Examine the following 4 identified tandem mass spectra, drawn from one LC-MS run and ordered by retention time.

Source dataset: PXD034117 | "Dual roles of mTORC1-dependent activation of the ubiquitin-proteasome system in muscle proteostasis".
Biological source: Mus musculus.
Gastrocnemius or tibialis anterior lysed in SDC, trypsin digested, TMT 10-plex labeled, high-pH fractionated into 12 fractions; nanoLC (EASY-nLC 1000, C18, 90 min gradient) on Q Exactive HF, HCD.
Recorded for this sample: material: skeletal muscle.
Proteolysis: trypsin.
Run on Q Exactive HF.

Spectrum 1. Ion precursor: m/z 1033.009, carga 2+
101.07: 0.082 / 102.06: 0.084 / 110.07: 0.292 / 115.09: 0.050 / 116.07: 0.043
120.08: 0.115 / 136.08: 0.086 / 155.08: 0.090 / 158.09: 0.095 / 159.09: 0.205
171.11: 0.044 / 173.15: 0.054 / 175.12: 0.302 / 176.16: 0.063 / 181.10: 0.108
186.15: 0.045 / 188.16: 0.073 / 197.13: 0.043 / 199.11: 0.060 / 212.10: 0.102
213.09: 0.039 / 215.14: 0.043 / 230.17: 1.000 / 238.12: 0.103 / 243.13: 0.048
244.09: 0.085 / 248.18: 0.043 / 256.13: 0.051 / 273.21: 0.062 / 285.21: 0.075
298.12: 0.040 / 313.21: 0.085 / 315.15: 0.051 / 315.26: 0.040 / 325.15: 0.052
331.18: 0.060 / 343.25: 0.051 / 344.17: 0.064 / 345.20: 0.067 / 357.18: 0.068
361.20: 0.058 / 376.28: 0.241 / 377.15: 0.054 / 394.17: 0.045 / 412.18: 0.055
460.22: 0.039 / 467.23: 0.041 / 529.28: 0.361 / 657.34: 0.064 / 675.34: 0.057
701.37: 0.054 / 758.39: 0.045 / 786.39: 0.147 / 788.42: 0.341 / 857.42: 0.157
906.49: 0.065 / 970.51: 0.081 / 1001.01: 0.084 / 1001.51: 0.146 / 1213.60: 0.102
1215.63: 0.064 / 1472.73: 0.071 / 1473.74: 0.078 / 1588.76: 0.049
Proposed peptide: (+229.16)-M(+15.99)TDQEAIQDLWQWR, probability 90%
Peak annotations:
101.07: 0.082 [Q immonium] / 102.06: 0.084 [E immonium] / 110.07: 0.292 [n/a] / 115.09: 0.050 [n/a] / 116.07: 0.043 [n/a]
120.08: 0.115 [n/a] / 136.08: 0.086 [n/a] / 155.08: 0.090 [n/a] / 158.09: 0.095 [y1-NH3] / 159.09: 0.205 [W immonium]
171.11: 0.044 [n/a] / 173.15: 0.054 [n/a] / 175.12: 0.302 [y1] / 176.16: 0.063 [n/a] / 181.10: 0.108 [n/a]
186.15: 0.045 [n/a] / 188.16: 0.073 [n/a] / 197.13: 0.043 [n/a] / 199.11: 0.060 [n/a] / 212.10: 0.102 [n/a]
213.09: 0.039 [n/a] / 215.14: 0.043 [n/a] / 230.17: 1.000 [tag ion] / 238.12: 0.103 [n/a] / 243.13: 0.048 [n/a]
244.09: 0.085 [n/a] / 248.18: 0.043 [n/a] / 256.13: 0.051 [n/a] / 273.21: 0.062 [n/a] / 285.21: 0.075 [n/a]
298.12: 0.040 [n/a] / 313.21: 0.085 [n/a] / 315.15: 0.051 [n/a] / 315.26: 0.040 [n/a] / 325.15: 0.052 [n/a]
331.18: 0.060 [n/a] / 343.25: 0.051 [n/a] / 344.17: 0.064 [y2-NH3] / 345.20: 0.067 [n/a] / 357.18: 0.068 [n/a]
361.20: 0.058 [y2] / 376.28: 0.241 [n/a] / 377.15: 0.054 [n/a] / 394.17: 0.045 [n/a] / 412.18: 0.055 [n/a]
460.22: 0.039 [n/a] / 467.23: 0.041 [n/a] / 529.28: 0.361 [b3-CH4SO] / 657.34: 0.064 [b4-CH4SO] / 675.34: 0.057 [y4]
701.37: 0.054 [n/a] / 758.39: 0.045 [n/a] / 786.39: 0.147 [b5-CH4SO] / 788.42: 0.341 [y5] / 857.42: 0.157 [b6-CH4SO]
906.49: 0.065 [n/a] / 970.51: 0.081 [b7-CH4SO] / 1001.01: 0.084 [p-CH4SO(2+)] / 1001.51: 0.146 [p-CH4SO(2+) iso1] / 1213.60: 0.102 [b9-CH4SO]
1215.63: 0.064 [y9] / 1472.73: 0.071 [y11] / 1473.74: 0.078 [y11 iso1] / 1588.76: 0.049 [n/a]

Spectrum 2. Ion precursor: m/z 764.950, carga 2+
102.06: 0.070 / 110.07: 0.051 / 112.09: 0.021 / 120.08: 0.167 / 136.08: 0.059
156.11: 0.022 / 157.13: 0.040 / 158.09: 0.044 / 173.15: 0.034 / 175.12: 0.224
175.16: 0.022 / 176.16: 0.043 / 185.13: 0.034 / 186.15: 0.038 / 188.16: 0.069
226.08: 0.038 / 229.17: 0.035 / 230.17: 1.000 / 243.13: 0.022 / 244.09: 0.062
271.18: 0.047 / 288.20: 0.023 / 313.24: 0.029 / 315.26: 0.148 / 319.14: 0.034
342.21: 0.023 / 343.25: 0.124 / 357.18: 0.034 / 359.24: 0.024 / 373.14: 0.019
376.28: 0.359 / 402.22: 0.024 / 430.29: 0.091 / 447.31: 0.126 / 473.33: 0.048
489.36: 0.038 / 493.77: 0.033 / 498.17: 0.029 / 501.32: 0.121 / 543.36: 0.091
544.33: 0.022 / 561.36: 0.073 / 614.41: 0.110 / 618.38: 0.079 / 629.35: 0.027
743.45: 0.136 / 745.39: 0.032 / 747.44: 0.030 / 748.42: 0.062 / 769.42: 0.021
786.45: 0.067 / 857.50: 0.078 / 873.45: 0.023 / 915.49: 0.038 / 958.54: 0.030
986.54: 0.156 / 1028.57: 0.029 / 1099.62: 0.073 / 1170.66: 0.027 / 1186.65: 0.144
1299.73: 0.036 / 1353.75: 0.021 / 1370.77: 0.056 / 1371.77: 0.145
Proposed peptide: (+229.16)-ISALENELAALR, probability 99%
Peak annotations:
102.06: 0.070 [E immonium] / 110.07: 0.051 [n/a] / 112.09: 0.021 [R-NH3 immonium] / 120.08: 0.167 [n/a] / 136.08: 0.059 [n/a]
156.11: 0.022 [n/a] / 157.13: 0.040 [n/a] / 158.09: 0.044 [y1-NH3] / 173.15: 0.034 [n/a] / 175.12: 0.224 [y1]
175.16: 0.022 [n/a] / 176.16: 0.043 [n/a] / 185.13: 0.034 [n/a] / 186.15: 0.038 [n/a] / 188.16: 0.069 [n/a]
226.08: 0.038 [n/a] / 229.17: 0.035 [n/a] / 230.17: 1.000 [tag ion] / 243.13: 0.022 [n/a] / 244.09: 0.062 [n/a]
271.18: 0.047 [y2-NH3] / 288.20: 0.023 [y2] / 313.24: 0.029 [n/a] / 315.26: 0.148 [a1] / 319.14: 0.034 [n/a]
342.21: 0.023 [y3-NH3] / 343.25: 0.124 [b1] / 357.18: 0.034 [int. LEN] / 359.24: 0.024 [y3] / 373.14: 0.019 [int. ENE]
376.28: 0.359 [n/a] / 402.22: 0.024 [n/a] / 430.29: 0.091 [b2] / 447.31: 0.126 [n/a] / 473.33: 0.048 [a3]
489.36: 0.038 [n/a] / 493.77: 0.033 [n/a] / 498.17: 0.029 [n/a] / 501.32: 0.121 [b3] / 543.36: 0.091 [y5]
544.33: 0.022 [n/a] / 561.36: 0.073 [n/a] / 614.41: 0.110 [b4] / 618.38: 0.079 [n/a] / 629.35: 0.027 [n/a]
743.45: 0.136 [b5] / 745.39: 0.032 [n/a] / 747.44: 0.030 [n/a] / 748.42: 0.062 [n/a] / 769.42: 0.021 [y7-NH3]
786.45: 0.067 [y7] / 857.50: 0.078 [b6] / 873.45: 0.023 [n/a] / 915.49: 0.038 [y8] / 958.54: 0.030 [a7]
986.54: 0.156 [b7] / 1028.57: 0.029 [y9] / 1099.62: 0.073 [b8] / 1170.66: 0.027 [b9] / 1186.65: 0.144 [y11]
1299.73: 0.036 [n/a] / 1353.75: 0.021 [n/a] / 1370.77: 0.056 [n/a] / 1371.77: 0.145 [n/a]

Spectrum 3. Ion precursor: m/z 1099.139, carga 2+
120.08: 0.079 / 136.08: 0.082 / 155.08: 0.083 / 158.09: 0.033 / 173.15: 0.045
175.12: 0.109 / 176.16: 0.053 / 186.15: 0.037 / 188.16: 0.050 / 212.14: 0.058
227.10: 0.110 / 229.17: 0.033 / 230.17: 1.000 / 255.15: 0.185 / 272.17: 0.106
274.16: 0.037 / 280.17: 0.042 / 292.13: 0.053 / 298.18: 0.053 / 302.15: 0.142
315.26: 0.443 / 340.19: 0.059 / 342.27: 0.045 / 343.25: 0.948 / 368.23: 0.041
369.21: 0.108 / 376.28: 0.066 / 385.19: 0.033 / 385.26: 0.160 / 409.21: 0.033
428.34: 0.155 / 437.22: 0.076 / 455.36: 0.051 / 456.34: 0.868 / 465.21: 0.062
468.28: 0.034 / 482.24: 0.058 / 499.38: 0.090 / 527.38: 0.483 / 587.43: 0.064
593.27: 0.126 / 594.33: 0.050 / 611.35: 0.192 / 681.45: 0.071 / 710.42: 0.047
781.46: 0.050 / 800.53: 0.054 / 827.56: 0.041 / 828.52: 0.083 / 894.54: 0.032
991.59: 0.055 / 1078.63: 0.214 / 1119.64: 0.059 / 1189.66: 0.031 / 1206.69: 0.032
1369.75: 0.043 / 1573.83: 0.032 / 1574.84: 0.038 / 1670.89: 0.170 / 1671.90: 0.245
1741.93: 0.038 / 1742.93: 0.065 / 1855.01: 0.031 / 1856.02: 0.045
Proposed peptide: (+229.16)-LLAPGFYQPSLAVPELPR, probability 99%
Peak annotations:
120.08: 0.079 [F immonium] / 136.08: 0.082 [Y immonium] / 155.08: 0.083 [int. PG] / 158.09: 0.033 [y1-NH3] / 173.15: 0.045 [n/a]
175.12: 0.109 [y1] / 176.16: 0.053 [n/a] / 186.15: 0.037 [n/a] / 188.16: 0.050 [n/a] / 212.14: 0.058 [n/a]
227.10: 0.110 [int. PE] / 229.17: 0.033 [n/a] / 230.17: 1.000 [tag ion] / 255.15: 0.185 [y2-NH3] / 272.17: 0.106 [y2]
274.16: 0.037 [n/a] / 280.17: 0.042 [int. PSL-H2O] / 292.13: 0.053 [int. YQ] / 298.18: 0.053 [int. PSL] / 302.15: 0.142 [int. PGF]
315.26: 0.443 [a1] / 340.19: 0.059 [int. PEL] / 342.27: 0.045 [n/a] / 343.25: 0.948 [b1] / 368.23: 0.041 [y3-NH3]
369.21: 0.108 [int. PSLA] / 376.28: 0.066 [n/a] / 385.19: 0.033 [n/a] / 385.26: 0.160 [y3] / 409.21: 0.033 [n/a]
428.34: 0.155 [a2] / 437.22: 0.076 [n/a] / 455.36: 0.051 [n/a] / 456.34: 0.868 [b2] / 465.21: 0.062 [int. PGFY]
468.28: 0.034 [int. PSLAV] / 482.24: 0.058 [n/a] / 499.38: 0.090 [a3] / 527.38: 0.483 [b3] / 587.43: 0.064 [n/a]
593.27: 0.126 [int. PGFYQ] / 594.33: 0.050 [y5-NH3] / 611.35: 0.192 [y5] / 681.45: 0.071 [b5] / 710.42: 0.047 [y6]
781.46: 0.050 [y7] / 800.53: 0.054 [a6] / 827.56: 0.041 [n/a] / 828.52: 0.083 [b6] / 894.54: 0.032 [y8]
991.59: 0.055 [b7] / 1078.63: 0.214 [y10] / 1119.64: 0.059 [b8] / 1189.66: 0.031 [y11-NH3] / 1206.69: 0.032 [y11]
1369.75: 0.043 [y12] / 1573.83: 0.032 [y14] / 1574.84: 0.038 [y14 iso1] / 1670.89: 0.170 [y15] / 1671.90: 0.245 [y15 iso1]
1741.93: 0.038 [y16] / 1742.93: 0.065 [y16 iso1] / 1855.01: 0.031 [y17] / 1856.02: 0.045 [y17 iso1]

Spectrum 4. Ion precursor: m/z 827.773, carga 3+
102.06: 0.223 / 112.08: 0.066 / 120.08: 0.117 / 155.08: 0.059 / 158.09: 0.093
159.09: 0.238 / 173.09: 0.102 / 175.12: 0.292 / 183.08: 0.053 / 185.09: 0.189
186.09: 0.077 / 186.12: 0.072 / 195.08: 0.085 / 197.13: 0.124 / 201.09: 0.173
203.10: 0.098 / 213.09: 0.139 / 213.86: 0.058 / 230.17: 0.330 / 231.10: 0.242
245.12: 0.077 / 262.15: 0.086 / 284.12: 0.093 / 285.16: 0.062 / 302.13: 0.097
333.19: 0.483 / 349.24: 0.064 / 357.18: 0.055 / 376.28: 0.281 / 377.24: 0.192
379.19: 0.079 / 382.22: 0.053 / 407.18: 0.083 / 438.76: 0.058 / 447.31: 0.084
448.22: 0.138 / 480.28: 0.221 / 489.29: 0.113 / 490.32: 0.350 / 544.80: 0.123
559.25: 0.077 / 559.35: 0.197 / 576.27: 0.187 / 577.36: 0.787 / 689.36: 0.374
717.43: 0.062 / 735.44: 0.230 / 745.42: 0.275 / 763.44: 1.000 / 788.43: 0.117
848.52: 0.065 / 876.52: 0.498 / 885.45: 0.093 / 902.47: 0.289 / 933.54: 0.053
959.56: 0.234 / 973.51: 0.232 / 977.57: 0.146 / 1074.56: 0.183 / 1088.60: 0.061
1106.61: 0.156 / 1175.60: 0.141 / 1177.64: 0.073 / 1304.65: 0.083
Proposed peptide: (+229.16)-FLSWITEAETTANVLQDASR, probability 99%
Peak annotations:
102.06: 0.223 [E immonium] / 112.08: 0.066 [n/a] / 120.08: 0.117 [F immonium] / 155.08: 0.059 [int. TA-H2O] / 158.09: 0.093 [y1-NH3]
159.09: 0.238 [W immonium] / 173.09: 0.102 [int. TA] / 175.12: 0.292 [y1] / 183.08: 0.053 [int. EA-H2O] / 185.09: 0.189 [int. TT-H2O]
186.09: 0.077 [int. AN] / 186.12: 0.072 [n/a] / 195.08: 0.085 [n/a] / 197.13: 0.124 [n/a] / 201.09: 0.173 [int. EA]
203.10: 0.098 [int. TT] / 213.09: 0.139 [int. TE-H2O] / 213.86: 0.058 [n/a] / 230.17: 0.330 [tag ion] / 231.10: 0.242 [int. TE]
245.12: 0.077 [y2-NH3] / 262.15: 0.086 [y2] / 284.12: 0.093 [int. TEA-H2O] / 285.16: 0.062 [int. ANV] / 302.13: 0.097 [int. TEA]
333.19: 0.483 [y3] / 349.24: 0.064 [a1] / 357.18: 0.055 [int. LQD] / 376.28: 0.281 [n/a] / 377.24: 0.192 [b1]
379.19: 0.079 [n/a] / 382.22: 0.053 [n/a] / 407.18: 0.083 [n/a] / 438.76: 0.058 [n/a] / 447.31: 0.084 [n/a]
448.22: 0.138 [y4] / 480.28: 0.221 [n/a] / 489.29: 0.113 [n/a] / 490.32: 0.350 [b2] / 544.80: 0.123 [n/a]
559.25: 0.077 [y5-NH3] / 559.35: 0.197 [b3-H2O] / 576.27: 0.187 [y5] / 577.36: 0.787 [b3] / 689.36: 0.374 [y6]
717.43: 0.062 [n/a] / 735.44: 0.230 [a4] / 745.42: 0.275 [b4-H2O] / 763.44: 1.000 [b4] / 788.43: 0.117 [y7]
848.52: 0.065 [a5] / 876.52: 0.498 [b5] / 885.45: 0.093 [y8-NH3] / 902.47: 0.289 [y8] / 933.54: 0.053 [n/a]
959.56: 0.234 [b6-H2O] / 973.51: 0.232 [y9] / 977.57: 0.146 [b6] / 1074.56: 0.183 [y10] / 1088.60: 0.061 [b7-H2O]
1106.61: 0.156 [b7] / 1175.60: 0.141 [y11] / 1177.64: 0.073 [b8] / 1304.65: 0.083 [y12]